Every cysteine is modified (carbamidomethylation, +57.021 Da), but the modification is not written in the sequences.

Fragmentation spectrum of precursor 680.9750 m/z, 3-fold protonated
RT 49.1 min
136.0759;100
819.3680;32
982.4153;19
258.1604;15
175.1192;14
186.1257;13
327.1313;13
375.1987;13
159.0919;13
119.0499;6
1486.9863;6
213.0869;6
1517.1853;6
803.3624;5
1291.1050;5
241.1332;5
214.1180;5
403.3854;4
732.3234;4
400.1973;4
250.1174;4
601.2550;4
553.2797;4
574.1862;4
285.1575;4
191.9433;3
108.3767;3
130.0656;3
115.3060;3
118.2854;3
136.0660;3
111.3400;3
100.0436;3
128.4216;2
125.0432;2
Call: WVNVAPDNYYSNQDAER - probable, 90%
Modified residues: none
Chemical formula: C89H125N25O31
Calculated mass: 2039.8973 Da
Precursor mass error: +2.9 ppm
Share of listed intensity explained: 74%
Cleavages seen: 6 of 16
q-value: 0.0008
Source protein: Periplasmic binding protein domain-containing protein (HMPREF9195_00529, A0AA87NTS4)
Stretches of unproven order: W1-N3, V4-Y9, N12-D14, A15-E16
Peak labels: 175.1192 y1, 375.1987 y3, 732.3234 y6, 819.3680 y7, 982.4153 y8, 400.1973 b3, 601.2550 y5-NH3, 553.2797 b5-NH3, 258.1604 a2, 213.0869 int. PD, 214.1180 int. VN, 285.1575 int. NVA, 327.1313 int. YY, 136.0759 imm(Y), 159.0919 imm(W)

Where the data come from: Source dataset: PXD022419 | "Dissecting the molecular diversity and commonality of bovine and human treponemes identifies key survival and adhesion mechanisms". Sample conditions: material: cell pellet. Cleaved with trypsin. What were the spectra measured on? Q Exactive.